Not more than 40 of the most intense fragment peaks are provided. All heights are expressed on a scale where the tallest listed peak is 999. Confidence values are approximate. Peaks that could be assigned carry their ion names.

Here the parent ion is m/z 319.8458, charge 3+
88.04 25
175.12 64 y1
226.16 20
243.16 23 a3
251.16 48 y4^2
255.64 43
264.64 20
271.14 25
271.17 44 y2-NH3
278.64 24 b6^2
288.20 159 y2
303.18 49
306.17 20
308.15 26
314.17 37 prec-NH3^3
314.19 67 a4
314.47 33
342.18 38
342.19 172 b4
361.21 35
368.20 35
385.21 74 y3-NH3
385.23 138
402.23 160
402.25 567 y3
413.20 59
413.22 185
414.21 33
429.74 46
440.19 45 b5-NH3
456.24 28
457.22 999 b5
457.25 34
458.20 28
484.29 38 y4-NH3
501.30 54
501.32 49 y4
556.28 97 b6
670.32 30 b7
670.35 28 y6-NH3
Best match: RGGADVNIR
Confidence in the match: 99%
Modified residues: none | Chemical formula: C38H68N16O13 | Error: +0.4 ppm | Matched intensity: 69% | Bond coverage: 5 of 8 | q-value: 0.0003 | Taxon: Homo sapiens | Stretches of unproven order: R1-A4

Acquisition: Derived from Homo sapiens. Experimental condition: strain: 201B7 (induced pluripotent stem cell line); material: cells. Proteolytic enzyme: trypsin. Run on TripleTOF 5600.